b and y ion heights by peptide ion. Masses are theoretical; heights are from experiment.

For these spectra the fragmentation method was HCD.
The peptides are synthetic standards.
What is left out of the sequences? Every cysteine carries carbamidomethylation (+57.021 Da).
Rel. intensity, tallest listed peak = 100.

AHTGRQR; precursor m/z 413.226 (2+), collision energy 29
175.119: I = 30 <y1>
209.103: I = 100 <b2>
258.654: I = 1 <y4²⁺>
303.178: I = 9 <y2>
309.178: I = 9 <y5²⁺>
310.151: I = 12 <b3>
326.170: I = 4 <b6²⁺>
377.707: I = 43 <y6²⁺>
516.300: I = 10 <y4>
523.274: I = 10 <b5>
617.348: I = 35 <y5>
651.332: I = 11 <b6>
754.407: I = 1 <y6>

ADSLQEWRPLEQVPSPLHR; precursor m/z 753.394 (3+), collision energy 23
175.119: I = 6 <y1>
187.071: I = 2 <b2>
274.103: I = 2 <b3>
353.703: I = 32 <y6²⁺>
387.187: I = 3 <b4>
403.238: I = 2 <y7²⁺>
515.246: I = 6 <b5>
522.315: I = 2 <y4>
609.347: I = 3 <y5>
644.289: I = 7 <b6>
663.328: I = 3 <b11²⁺>
706.399: I = 100 <y6>
714.907: I = 10 <y12²⁺>
727.357: I = 32 <b12²⁺>
776.891: I = 35 <b13²⁺>
805.468: I = 2 <y7>
807.947: I = 11 <y13²⁺>
872.468: I = 14 <y14²⁺>
936.497: I = 15 <y15²⁺>
986.469: I = 10 <b8>
993.039: I = 2 <y16²⁺>
1552.775: I = 2 <b13>

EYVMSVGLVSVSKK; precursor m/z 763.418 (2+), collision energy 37
147.113: I = 51 <y1>
275.208: I = 15 <y2>
293.113: I = 100 <b2>
362.240: I = 39 <y3>
392.182: I = 25 <b3>
461.308: I = 16 <y4>
548.340: I = 48 <y5>
647.409: I = 24 <y6>
760.493: I = 7 <y7>
817.514: I = 70 <y8>
916.583: I = 19 <y9>
1003.615: I = 52 <y10>
1134.655: I = 36 <y11>

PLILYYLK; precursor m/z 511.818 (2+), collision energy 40
147.113: I = 70 <y1>
211.144: I = 100 <b2>
260.197: I = 31 <y2>
324.228: I = 20 <b3>
423.260: I = 24 <y3>
437.312: I = 10 <b4>
586.324: I = 22 <y4>
600.376: I = 9 <b5>
699.408: I = 15 <y5>
812.492: I = 17 <y6>
925.576: I = 6 <y7>

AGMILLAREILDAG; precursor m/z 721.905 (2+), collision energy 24
147.076: I = 24 <y2>
260.106: I = 33 <b3>
262.103: I = 35 <y3>
373.190: I = 39 <b4>
375.187: I = 42 <y4>
478.273: I = 17 <b9²⁺>
486.274: I = 37 <b5>
534.815: I = 49 <b10²⁺>
591.357: I = 33 <b11²⁺>
599.359: I = 31 <b6>
648.871: I = 100 <b12²⁺>
670.396: I = 12 <b7>
684.389: I = 16 <b13²⁺>
773.415: I = 16 <y7>
826.497: I = 16 <b8>
844.452: I = 43 <y8>
955.539: I = 31 <b9>
957.536: I = 42 <y9>
1068.623: I = 86 <b10>
1070.620: I = 42 <y10>
1181.708: I = 69 <b11>
1183.704: I = 6 <y11>
1296.734: I = 21 <b12>

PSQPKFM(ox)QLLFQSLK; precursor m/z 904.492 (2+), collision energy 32
147.113: I = 76 <y1>
185.092: I = 14 <b2>
260.197: I = 26 <y2>
313.151: I = 68 <b3>
347.229: I = 40 <y3>
475.287: I = 34 <y4>
622.356: I = 35 <y5>
667.352: I = 17 <b11²⁺>
685.367: I = 15 <b6>
735.440: I = 29 <y6>
748.421: I = 100 <y12²⁺>
1123.618: I = 29 <y9>
1186.629: I = 17 <b10>
1270.686: I = 28 <y10>
1495.834: I = 59 <y12>

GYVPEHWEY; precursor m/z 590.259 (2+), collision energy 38
182.081: I = 22 <y1>
221.092: I = 100 <b2>
311.124: I = 2 <y2>
320.160: I = 5 <b3>
430.682: I = 5 <y6²⁺>
497.203: I = 7 <y3>
634.262: I = 31 <y4>
683.315: I = 1 <b6>
763.305: I = 4 <y5>
860.357: I = 23 <y6>
869.394: I = 1 <b7>
959.426: I = 3 <y7>
998.437: I = 1 <b8>

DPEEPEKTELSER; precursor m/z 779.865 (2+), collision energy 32
175.119: I = 9 <y1>
213.087: I = 15 <b2>
304.162: I = 1 <y2>
342.130: I = 31 <b3>
391.194: I = 5 <y3>
431.735: I = 3 <y7²⁺>
471.172: I = 15 <b4>
496.256: I = 1 <y8²⁺>
504.278: I = 9 <y4>
544.783: I = 25 <y9²⁺>
609.304: I = 11 <y10²⁺>
633.320: I = 7 <y5>
673.825: I = 7 <y11²⁺>
697.268: I = 1 <b6>
722.352: I = 79 <y12²⁺>
734.368: I = 21 <y6>
862.463: I = 15 <y7>
991.505: I = 7 <y8>
1088.558: I = 100 <y9>
1168.537: I = 1 <b10>
1217.601: I = 12 <y10>
1346.643: I = 6 <y11>

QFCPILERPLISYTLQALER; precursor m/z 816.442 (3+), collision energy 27
175.119: I = 6 <y1>
276.134: I = 9 <b2>
436.165: I = 9 <b3>
488.283: I = 2 <y4>
616.341: I = 3 <y5>
702.398: I = 3 <y12²⁺>
780.449: I = 5 <y13²⁺>
830.473: I = 7 <y7>
844.970: I = 11 <y14²⁺>
901.512: I = 26 <y15²⁺>
958.054: I = 5 <y16²⁺>
993.536: I = 2 <y8>
1006.581: I = 100 <y17²⁺>
1080.568: I = 9 <y9>
1086.596: I = 46 <y18²⁺>
1160.130: I = 3 <y19²⁺>

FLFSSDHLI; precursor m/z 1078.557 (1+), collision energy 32
261.160: I = 34 <b2>
382.245: I = 51 <y3>
408.228: I = 9 <b3>
584.304: I = 10 <y5>
671.336: I = 23 <y6>
697.319: I = 19 <b6>
818.404: I = 18 <y7>
834.378: I = 100 <b7>
947.462: I = 45 <b8>

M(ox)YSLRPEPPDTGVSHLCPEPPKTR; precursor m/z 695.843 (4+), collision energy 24
175.119: I = 8 <y1>
299.687: I = 23 <y5²⁺>
311.106: I = 27 <b2>
382.692: I = 5 <b6²⁺>
398.138: I = 6 <b3>
412.735: I = 7 <y7²⁺>
447.213: I = 18 <b7²⁺>
492.750: I = 13 <y8²⁺>
493.258: I = 5 <y13³⁺>
495.739: I = 22 <b8²⁺>
549.292: I = 11 <y9²⁺>
597.633: I = 8 <y16³⁺>
598.367: I = 28 <y5>
599.626: I = 6 <b16³⁺>
601.779: I = 6 <b10²⁺>
617.822: I = 9 <y10²⁺>
629.984: I = 68 <y17³⁺>
652.303: I = 14 <b11²⁺>
652.970: I = 7 <b17³⁺>
661.338: I = 12 <y11²⁺>
667.323: I = 19 <b5>
680.814: I = 7 <b12²⁺>
710.872: I = 5 <y12²⁺>
728.335: I = 9 <b19³⁺>
739.383: I = 11 <y13²⁺>
757.383: I = 14 <y20³⁺>
789.906: I = 16 <y14²⁺>
795.078: I = 23 <y21³⁺>
824.088: I = 100 <y22³⁺>
847.420: I = 16 <y15²⁺>
869.417: I = 6 <b23³⁺>
878.443: I = 24 <y23³⁺>
893.419: I = 36 <b7>
895.946: I = 40 <y16²⁺>
898.935: I = 7 <b16²⁺>
944.473: I = 22 <y17²⁺>
984.493: I = 10 <y8>
990.471: I = 5 <b8>
1091.998: I = 5 <b19²⁺>